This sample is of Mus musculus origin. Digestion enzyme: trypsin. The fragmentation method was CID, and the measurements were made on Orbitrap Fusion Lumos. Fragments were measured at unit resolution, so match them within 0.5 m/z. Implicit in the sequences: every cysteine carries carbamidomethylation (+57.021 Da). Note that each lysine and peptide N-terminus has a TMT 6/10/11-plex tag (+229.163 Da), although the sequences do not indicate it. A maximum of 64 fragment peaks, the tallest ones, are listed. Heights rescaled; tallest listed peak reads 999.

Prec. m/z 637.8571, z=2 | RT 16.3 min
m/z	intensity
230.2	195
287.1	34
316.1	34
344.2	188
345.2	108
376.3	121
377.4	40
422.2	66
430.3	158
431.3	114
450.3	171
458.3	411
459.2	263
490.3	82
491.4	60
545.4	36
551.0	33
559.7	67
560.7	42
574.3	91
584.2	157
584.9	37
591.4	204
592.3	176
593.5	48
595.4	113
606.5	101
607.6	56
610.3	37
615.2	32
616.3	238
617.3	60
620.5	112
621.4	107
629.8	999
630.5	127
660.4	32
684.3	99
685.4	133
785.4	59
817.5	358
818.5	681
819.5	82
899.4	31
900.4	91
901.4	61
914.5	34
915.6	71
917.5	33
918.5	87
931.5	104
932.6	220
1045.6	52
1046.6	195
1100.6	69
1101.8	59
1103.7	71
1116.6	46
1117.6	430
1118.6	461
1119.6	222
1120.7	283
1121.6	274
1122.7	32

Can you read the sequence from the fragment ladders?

In neutral form, the 2+ precursor at m/z 637.8571 has a mass of 1273.700 Da.

y series, reading in from the C-terminus, initial value water plus a proton (19.018):
y1 376.3: +357.3 = K(+229.16)
y2 490.3: +114.0 = N
y3 591.4: +101.1 = T
y5 817.5: +226.1 = a gap that fits E + P, or L/I + L/I (order open)
y6 931.5: +114.0 = N
From the last y ion to the intact peptide (MH+): 343.2 = N with the terminal +229.16

b series read N-terminus first; origin at a proton (1.007):
b1 344.2: +343.2 = N with the terminal +229.16
b2 458.3: +114.1 = N
b4 684.3: +226.0 = a gap that fits E + P, or L/I + L/I (order open)
b5 785.4: +101.1 = T
b6 899.4: +114.0 = N
Mass difference, last b ion to MH+ minus H2O: 357.3 = K(+229.16)

Sequence with mass gaps: NN(226.0 Da)TNK.

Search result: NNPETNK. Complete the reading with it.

226.0 = PE (calculated 226.095)
Its calculated mass is 1273.703 Da, and the precursor gives 1273.700.

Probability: 95%
Fragment assignments: 344.2 (b1) | 376.3 (y1) | 377.4 (y1+i) | 430.3 (a2) | 458.3 (b2) | 490.3 (y2) | 574.3 (y3-17) | 591.4 (y3) | 629.8 (precursor-17^2) | 684.3 (b4) | 785.4 (b5) | 817.5 (y5) | 899.4 (b6) | 914.5 (y6-17) | 931.5 (y6)